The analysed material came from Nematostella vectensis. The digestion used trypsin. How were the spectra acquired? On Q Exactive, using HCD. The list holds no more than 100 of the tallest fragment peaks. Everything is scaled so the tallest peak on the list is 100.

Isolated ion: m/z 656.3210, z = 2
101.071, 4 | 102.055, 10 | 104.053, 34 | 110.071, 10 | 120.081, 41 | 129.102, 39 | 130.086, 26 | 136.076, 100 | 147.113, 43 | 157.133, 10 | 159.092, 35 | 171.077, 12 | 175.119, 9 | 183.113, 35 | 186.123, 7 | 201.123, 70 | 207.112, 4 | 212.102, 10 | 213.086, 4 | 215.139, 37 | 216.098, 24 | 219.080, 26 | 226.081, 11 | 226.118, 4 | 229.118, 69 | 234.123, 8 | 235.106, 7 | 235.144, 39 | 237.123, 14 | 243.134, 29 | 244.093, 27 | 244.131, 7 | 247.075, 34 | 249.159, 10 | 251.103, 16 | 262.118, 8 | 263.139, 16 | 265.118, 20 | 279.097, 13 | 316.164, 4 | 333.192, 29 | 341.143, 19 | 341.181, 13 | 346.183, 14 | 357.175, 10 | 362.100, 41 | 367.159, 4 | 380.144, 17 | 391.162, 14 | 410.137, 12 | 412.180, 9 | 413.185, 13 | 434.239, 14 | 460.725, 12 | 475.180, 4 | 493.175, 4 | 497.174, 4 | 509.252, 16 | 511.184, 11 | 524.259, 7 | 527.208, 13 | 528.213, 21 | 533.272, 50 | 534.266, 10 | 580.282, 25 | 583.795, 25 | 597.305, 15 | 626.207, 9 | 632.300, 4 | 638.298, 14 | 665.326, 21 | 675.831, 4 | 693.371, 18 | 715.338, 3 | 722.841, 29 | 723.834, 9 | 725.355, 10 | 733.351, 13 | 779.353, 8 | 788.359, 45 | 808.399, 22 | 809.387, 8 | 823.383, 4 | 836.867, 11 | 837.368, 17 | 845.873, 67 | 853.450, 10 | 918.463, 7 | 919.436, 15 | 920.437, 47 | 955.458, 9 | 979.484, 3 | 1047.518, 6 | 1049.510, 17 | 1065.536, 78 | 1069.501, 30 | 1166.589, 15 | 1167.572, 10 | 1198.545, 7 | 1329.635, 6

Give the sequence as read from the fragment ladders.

The neutral mass is 1310.627 Da for the 2+ precursor at m/z 656.3210.

The y series is read from the C-terminus and starts from water plus a proton (19.018):
y1 175.119: +156.101 = R
y3 346.183: +171.064 = a gap that fits G + N (order open)
y4 509.252: +163.069 = Y
y5 580.282: +71.030 = A
y6 693.371: +113.089 = L/I
y7 808.399: +115.028 = D
y8 955.458: +147.059 = F
y9 1069.501: +114.043 = N
y10 1198.545: +129.044 = E
Mass difference, last y ion to MH+: 113.09 = L/I

Beginning at a proton (1.007), read the b ions from the N-terminus:
b2 243.134: +242.127 = a gap that fits E + L/I, or K + N (order open)
b3 357.175: +114.041 = N

Together the steps give LENFDLAY<gap 171.064>R, with each open stretch written as its mass. Leu and Ile weigh the same, so both are written L.

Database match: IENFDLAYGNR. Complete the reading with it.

GN weighs 171.064, for the gap of 171.064.
The whole peptide comes to 1310.626 Da, against 1310.627 measured.

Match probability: 99%
Peak identities: Imm-E at 102.055; Imm-F at 120.081; Imm-Y at 136.076; y1 at 175.119; a2 at 215.139; b2 at 243.134; y3 at 346.183; b3 at 357.175; y4 at 509.252; y5 at 580.282; y6 at 693.371; b6-NH3 at 715.338; y7 at 808.399; y8 at 955.458; y9 at 1069.501; y10 at 1198.545